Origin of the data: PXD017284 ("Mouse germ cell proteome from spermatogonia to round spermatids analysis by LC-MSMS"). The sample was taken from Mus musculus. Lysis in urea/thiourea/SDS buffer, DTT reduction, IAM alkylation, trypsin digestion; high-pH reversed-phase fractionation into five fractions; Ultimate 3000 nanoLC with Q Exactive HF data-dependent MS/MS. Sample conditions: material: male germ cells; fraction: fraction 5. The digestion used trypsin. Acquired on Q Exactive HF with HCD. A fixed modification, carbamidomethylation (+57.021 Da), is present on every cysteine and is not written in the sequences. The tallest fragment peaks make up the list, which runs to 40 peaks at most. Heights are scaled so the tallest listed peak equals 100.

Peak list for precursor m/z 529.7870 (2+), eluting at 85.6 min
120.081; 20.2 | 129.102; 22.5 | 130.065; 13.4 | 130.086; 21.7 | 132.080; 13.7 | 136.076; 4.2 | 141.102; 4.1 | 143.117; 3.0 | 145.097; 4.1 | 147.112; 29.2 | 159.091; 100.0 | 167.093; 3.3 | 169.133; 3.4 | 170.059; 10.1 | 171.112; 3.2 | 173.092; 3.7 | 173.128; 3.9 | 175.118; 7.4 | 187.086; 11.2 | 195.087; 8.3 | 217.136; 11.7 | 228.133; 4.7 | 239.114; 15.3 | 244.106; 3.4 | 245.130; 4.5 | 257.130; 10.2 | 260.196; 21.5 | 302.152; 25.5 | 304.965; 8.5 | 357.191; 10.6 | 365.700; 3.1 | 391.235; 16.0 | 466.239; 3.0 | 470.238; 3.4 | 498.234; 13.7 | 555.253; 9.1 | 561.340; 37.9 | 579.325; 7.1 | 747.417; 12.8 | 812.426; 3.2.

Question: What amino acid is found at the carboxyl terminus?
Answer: K, that is, lysine.

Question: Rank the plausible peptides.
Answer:
1. [Gln->pyro-Glu]-QSLWGLMIK - almost certain

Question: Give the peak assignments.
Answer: y1-H2O at 129.102; y1-NH3 at 130.086; GL-CO internal at 143.117; y1 at 147.112; imm. W at 159.091; GL internal at 171.112; LM-CO internal at 217.136; WG internal at 244.106; LM internal at 245.130; y2 at 260.196; GLM internal at 302.152; LWG internal at 357.191; y6-NH3²⁺ at 365.700; y3 at 391.235; a4 at 470.238; b4 at 498.234; b5 at 555.253; y5 at 561.340; y6 at 747.417

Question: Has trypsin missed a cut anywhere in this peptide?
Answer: None were missed.

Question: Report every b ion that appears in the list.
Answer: b4 and b5.

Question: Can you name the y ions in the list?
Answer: y1, y2, y3, y5 and y6.